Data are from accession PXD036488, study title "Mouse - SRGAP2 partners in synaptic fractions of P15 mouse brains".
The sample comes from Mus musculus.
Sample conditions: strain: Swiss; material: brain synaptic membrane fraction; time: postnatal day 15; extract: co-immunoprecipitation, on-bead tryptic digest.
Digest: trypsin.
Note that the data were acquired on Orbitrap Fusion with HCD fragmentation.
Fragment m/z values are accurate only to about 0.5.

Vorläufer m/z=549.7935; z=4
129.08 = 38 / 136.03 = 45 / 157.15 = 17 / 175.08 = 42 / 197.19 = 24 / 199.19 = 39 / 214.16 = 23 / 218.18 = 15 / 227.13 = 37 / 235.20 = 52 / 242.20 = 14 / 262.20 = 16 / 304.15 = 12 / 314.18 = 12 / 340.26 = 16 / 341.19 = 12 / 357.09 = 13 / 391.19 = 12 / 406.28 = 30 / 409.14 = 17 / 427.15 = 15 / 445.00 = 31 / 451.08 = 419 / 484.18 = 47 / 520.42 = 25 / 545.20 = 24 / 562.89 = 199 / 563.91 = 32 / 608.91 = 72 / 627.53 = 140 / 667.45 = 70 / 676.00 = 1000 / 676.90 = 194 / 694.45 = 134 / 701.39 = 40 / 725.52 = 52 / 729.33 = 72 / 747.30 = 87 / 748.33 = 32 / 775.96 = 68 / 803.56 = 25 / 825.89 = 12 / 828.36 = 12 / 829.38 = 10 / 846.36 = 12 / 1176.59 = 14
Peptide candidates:
1. QIDSFGVVPESGSLKSPHRR (0.99)
PTMs: none; Calculated mass: 2195.1447 Da; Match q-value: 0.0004; Organism: Mus musculus; Precursor neutral mass: 2195.145 Da; Residues the ladder does not order: Q1-F5, G6-V7, S11-G12, S13-R19
Assigned peaks: 175.08 y1 | 214.16 a2 | 451.08 y12 3+ | 484.18 y13 3+ | 562.89 y10 2+ | 608.91 b12 2+ | 627.53 y11 2+ | 676.00 y12 2+ | 725.52 y13 2+ | 729.33 b7-H2O | 747.30 b7 | 748.33 b7 M+1 | 803.56 y15 2+